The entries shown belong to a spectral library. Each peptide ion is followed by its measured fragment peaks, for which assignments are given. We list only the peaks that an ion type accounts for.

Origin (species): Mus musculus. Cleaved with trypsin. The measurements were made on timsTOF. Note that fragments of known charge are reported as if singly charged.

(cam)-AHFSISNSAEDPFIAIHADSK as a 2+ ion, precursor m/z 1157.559
209.1037[538] <internal HA>
234.1446[898] <y2>
238.1306[917] <a2>
266.1244[10000] <b2>
285.1326[454] <internal HF>
322.1867[412] <internal AIH>
324.1282[541] <internal HAD>
349.1710[633] <y3>
413.1925[3840] <b3>
420.2088[1260] <y4>
482.2130[1790] <b4-H2O>
500.2250[3003] <b4>
539.2559[1055] <y5-H2O>
557.2667[5723] <y5>
595.2965[3643] <b5-H2O>
613.3082[936] <b5>
670.3500[1788] <y6>
682.3267[681] <b6-H2O>
700.3448[713] <b6>
741.3874[2961] <y7>
796.3680[410] <b7-H2O>
814.3838[812] <b7>
854.4760[715] <y8>
901.4133[845] <b8>
954.4437[396] <b9-H2O>
1080.5865[460] <y10-H2O>
1084.4996[530] <b20^2>
1098.5929[9111] <y10>
1101.4979[865] <b10>
1199.4868[486] <b11-NH3>
1213.6143[974] <y11>
1216.5215[5225] <b11>
1413.6898[707] <y13>
1460.6464[974] <b13>
1500.7318[925] <y14>
1573.7266[633] <b14>
1614.7662[853] <y15>
1644.7585[1010] <b15>
1701.8074[3777] <y16>
1757.8535[1055] <b16>
1814.8789[432] <y17>
1901.9126[2588] <y18>
2048.9912[784] <y19>
2080.9539[944] <b19>
2186.0334[820] <y20>
2314.0959[6948] <precursor>
Confidence in the match: 0.85